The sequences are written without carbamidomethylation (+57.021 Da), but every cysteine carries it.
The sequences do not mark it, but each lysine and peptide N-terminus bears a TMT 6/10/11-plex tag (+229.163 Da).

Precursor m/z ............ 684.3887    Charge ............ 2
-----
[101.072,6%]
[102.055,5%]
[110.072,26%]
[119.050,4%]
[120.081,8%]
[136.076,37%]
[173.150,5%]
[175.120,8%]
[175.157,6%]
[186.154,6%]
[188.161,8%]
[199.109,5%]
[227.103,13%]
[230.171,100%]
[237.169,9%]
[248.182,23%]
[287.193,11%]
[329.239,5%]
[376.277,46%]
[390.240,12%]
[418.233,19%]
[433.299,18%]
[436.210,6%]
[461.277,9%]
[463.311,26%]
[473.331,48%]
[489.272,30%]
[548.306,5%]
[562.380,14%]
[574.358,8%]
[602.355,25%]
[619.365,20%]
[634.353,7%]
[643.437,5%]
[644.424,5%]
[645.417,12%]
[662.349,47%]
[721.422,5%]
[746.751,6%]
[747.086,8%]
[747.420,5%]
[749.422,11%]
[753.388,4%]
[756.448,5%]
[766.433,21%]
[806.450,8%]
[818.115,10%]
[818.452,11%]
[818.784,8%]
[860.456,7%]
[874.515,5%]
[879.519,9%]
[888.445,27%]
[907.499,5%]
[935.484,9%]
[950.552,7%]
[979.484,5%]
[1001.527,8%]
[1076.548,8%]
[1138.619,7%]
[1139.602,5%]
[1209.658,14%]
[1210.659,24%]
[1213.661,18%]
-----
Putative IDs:
* GMALFGEGK [0.90]
PTMs: only the fixed ones | Calculated monoisotopic mass: 1366.7685 Da | Intensity explained: 42% | Backbone bonds with an ion: 8 of 8 | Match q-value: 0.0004 | Source protein: Apolipoprotein B-100 (APOB, P04114) | Protein positions: 3006-3014 | Protein's organism: Homo sapiens | Observed mass: 1366.763 Da | Order not fixed by the main ion series: none
Peaks accounted for:
-----
[101.072,6%] (?)
[102.055,5%] (immonium E)
[110.072,26%] (?)
[119.050,4%] (?)
[120.081,8%] (immonium F)
[136.076,37%] (?)
[173.150,5%] (?)
[175.120,8%] (?)
[175.157,6%] (?)
[186.154,6%] (?)
[188.161,8%] (?)
[199.109,5%] (?)
[227.103,13%] (?)
[230.171,100%] (cleaved tag)
[237.169,9%] (?)
[248.182,23%] (?)
[287.193,11%] (b1)
[329.239,5%] (?)
[376.277,46%] (y1)
[390.240,12%] (a2)
[418.233,19%] (b2)
[433.299,18%] (y2)
[436.210,6%] (?)
[461.277,9%] (a3)
[463.311,26%] (?)
[473.331,48%] (?)
[489.272,30%] (b3)
[548.306,5%] (?)
[562.380,14%] (?)
[574.358,8%] (a4)
[602.355,25%] (b4)
[619.365,20%] (y4)
[634.353,7%] (?)
[643.437,5%] (?)
[644.424,5%] (?)
[645.417,12%] (?)
[662.349,47%] (?)
[721.422,5%] (?)
[746.751,6%] (?)
[747.086,8%] (?)
[747.420,5%] (?)
[749.422,11%] (b5)
[753.388,4%] (?)
[756.448,5%] (?)
[766.433,21%] (y5)
[806.450,8%] (b6)
[818.115,10%] (?)
[818.452,11%] (?)
[818.784,8%] (?)
[860.456,7%] (?)
[874.515,5%] (?)
[879.519,9%] (y6)
[888.445,27%] (?)
[907.499,5%] (a7)
[935.484,9%] (b7)
[950.552,7%] (y7)
[979.484,5%] (?)
[1001.527,8%] (?)
[1076.548,8%] (?)
[1138.619,7%] (?)
[1139.602,5%] (?)
[1209.658,14%] (?)
[1210.659,24%] (?)
[1213.661,18%] (?)
-----

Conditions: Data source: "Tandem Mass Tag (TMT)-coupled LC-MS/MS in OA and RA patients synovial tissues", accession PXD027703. The sample was taken from Homo sapiens. Peptides were generated by digestion with trypsin. Spectra from Q Exactive, fragmentation method HCD.